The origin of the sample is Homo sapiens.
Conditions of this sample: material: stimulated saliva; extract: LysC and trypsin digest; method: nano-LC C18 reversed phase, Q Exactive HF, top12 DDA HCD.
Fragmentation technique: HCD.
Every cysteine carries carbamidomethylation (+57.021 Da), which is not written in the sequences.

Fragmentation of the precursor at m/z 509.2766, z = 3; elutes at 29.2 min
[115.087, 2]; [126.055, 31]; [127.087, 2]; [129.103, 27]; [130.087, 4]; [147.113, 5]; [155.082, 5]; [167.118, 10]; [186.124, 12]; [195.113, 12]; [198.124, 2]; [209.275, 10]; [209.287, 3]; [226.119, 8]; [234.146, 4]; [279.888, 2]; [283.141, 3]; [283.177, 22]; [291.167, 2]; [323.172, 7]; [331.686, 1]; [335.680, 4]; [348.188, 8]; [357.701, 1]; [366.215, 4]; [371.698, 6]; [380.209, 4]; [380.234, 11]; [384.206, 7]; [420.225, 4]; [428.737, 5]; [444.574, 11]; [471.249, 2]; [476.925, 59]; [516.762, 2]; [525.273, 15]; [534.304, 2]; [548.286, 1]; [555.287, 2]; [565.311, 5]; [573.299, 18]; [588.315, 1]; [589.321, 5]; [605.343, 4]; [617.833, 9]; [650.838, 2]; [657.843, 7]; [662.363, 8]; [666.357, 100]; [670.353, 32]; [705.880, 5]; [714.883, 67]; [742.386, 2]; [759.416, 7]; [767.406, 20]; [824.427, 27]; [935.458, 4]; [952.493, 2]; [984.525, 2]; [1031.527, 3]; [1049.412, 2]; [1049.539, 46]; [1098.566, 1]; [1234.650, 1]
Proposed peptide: PPPGKPQGPPPQGGSK
Assignment confidence: 0.99
Also possible: none found
PTMs: none
Theoretical neutral mass: 1524.8049 Da
Error: +2.0 ppm
Intensity explained: 88%
Organism: Homo sapiens
Precursor neutral mass: 1524.808 Da
Residues whose order the peaks leave open: P11-Q12
Fragment ions:
- 127.087: internal-PG-CO
- 129.103: y1-H2O
- 130.087: y1-NH3
- 147.113: y1
- 155.082: internal-PG
- 167.118: a2
- 186.124: internal-GK
- 195.113: b2
- 198.124: internal-PQ-CO
- 226.119: internal-PQ
- 234.146: y2
- 283.141: internal-PQG
- 283.177: internal-PGK
- 291.167: y3
- 323.172: internal-PPQ
- 335.680: y7++
- 348.188: y4
- 371.698: b8-NH3++
- 380.209: b8++
- 384.206: y8++
- 420.225: b9-NH3++
- 428.737: b9++
- 444.574: y14+++
- 476.925: y15+++
- 516.762: y11-NH3++
- 525.273: y11++
- 555.287: y6-H2O
- 565.311: internal-PGKPQG
- 573.299: y6
- 589.321: y12++
- 605.343: internal-PPGKPQ
- 617.833: y13++
- 657.843: y14-NH3++
- 666.357: y14++
- 670.353: y7
- 705.880: y15-H2O++
- 714.883: y15++
- 742.386: b8-NH3
- 759.416: b8
- 767.406: y8
- 824.427: y9
- 935.458: y10-NH3
- 952.493: y10
- 1031.527: y11-H2O
- 1049.539: y11
- 1234.650: y13